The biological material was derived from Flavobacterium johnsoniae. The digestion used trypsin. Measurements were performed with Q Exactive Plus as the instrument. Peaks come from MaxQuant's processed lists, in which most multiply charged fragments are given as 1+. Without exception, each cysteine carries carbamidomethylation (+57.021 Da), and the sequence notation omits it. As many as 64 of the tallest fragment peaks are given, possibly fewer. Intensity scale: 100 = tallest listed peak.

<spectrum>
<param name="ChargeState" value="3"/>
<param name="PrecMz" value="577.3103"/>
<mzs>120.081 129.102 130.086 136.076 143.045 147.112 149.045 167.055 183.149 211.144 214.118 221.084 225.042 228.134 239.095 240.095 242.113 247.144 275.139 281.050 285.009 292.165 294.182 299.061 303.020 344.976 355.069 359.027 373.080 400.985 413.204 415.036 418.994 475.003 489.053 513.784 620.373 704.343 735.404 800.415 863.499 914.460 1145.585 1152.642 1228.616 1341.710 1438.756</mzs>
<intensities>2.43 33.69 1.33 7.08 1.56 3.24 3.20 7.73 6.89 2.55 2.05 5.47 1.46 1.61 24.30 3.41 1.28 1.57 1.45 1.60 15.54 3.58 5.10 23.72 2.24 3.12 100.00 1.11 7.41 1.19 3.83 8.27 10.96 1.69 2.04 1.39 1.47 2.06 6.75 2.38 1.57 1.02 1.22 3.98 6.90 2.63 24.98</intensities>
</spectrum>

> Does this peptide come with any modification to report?
Yes, modified as follows: deamidation on N9.

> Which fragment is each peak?
147.112 (y1); 294.182 (y2); 620.373 (y5); 735.404 (y6); 863.499 (y7); 513.784 (y8^2+); 1228.616 (y10); 1341.710 (y11); 1438.756 (y12); 292.165 (b2); 129.102 (y1-H2O); 130.086 (y1-NH3); 275.139 (b2-NH3); 120.081 (Imm-F); 136.076 (Imm-Y)

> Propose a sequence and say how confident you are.
YKPISDYKN(deam)NLVFK
Estimated probability: 90%
Lower-ranked matches: YKPISDYKNN(deam)LVFK 5%

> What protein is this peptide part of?
Carboxyl-terminal processing protease (SAMN05444388_101511, A0A1M5GQG6), residues 650 to 663.

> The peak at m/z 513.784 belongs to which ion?
The peak at m/z 513.784 belongs to y8^2+, i.e. the last 8 residues (YKNNLVFK), charge 2+.